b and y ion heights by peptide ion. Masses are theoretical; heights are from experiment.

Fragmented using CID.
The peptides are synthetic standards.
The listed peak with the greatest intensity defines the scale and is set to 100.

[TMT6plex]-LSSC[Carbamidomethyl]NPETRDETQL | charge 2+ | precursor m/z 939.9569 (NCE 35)
343.254 13 b_1
361.208 1 y_3
430.286 9 b_2
431.717 2 y_7++
490.251 2 y_4
517.318 7 b_3
605.278 1 y_5
637.822 17 b_9++
677.349 14 b_4
681.801 1 y_11++
695.335 100 b_10++
725.317 3 y_12++
759.856 47 b_11++
761.379 12 y_6
768.833 4 y_13++
791.392 52 b_5
810.380 26 b_12++
862.427 72 y_7
874.410 96 b_13++
888.445 4 b_6
991.469 3 y_8
1017.487 68 b_7
1088.522 31 y_9
1118.535 9 b_8
1202.565 13 y_10
1274.636 2 b_9
1362.595 8 y_11
1389.663 5 b_10
1449.627 12 y_12
1518.706 5 b_11
1536.659 31 y_13
1619.753 8 b_12

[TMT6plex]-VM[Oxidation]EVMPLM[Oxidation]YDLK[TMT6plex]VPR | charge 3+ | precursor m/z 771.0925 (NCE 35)
421.295 7 y_5++
728.498 100 y_4
738.926 2 y_10++
835.426 2 b_5
1045.562 5 b_7

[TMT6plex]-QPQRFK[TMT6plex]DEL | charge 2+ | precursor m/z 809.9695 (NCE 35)
358.229 5 b_1
622.387 4 b_6++
631.359 7 y_8++
679.901 100 b_7++
733.429 1 y_4
739.441 1 b_4
744.422 12 b_8++
880.498 2 y_5
1261.710 7 y_8

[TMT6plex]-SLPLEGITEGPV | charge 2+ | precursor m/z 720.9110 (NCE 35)
215.139 21 y_2
272.160 38 y_3
317.202 5 b_1
401.203 10 y_4
430.286 11 b_2
502.251 76 y_5
527.339 5 b_3
615.335 18 y_6
640.423 19 b_4
672.356 16 y_7
769.466 21 b_5
801.399 12 y_8
826.487 7 b_6
914.483 2 y_9
939.571 100 b_7
1011.536 12 y_10
1040.619 22 b_8
1124.620 1 y_11
1169.661 61 b_9
1226.683 57 b_10

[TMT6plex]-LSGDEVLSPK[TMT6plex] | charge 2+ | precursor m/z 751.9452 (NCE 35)
343.254 19 b_1
376.276 41 y_1
386.760 2 y_5++
430.286 14 b_2
473.328 97 y_2
487.308 6 b_3
508.795 1 y_7++
560.361 53 y_3
602.335 100 b_4
673.445 56 y_4
731.377 44 b_5
772.513 33 y_5
830.446 46 b_6
901.556 61 y_6
943.530 46 b_7
1016.583 6 y_7
1030.562 45 b_8
1073.604 12 y_8
1127.615 8 b_9
1160.636 35 y_9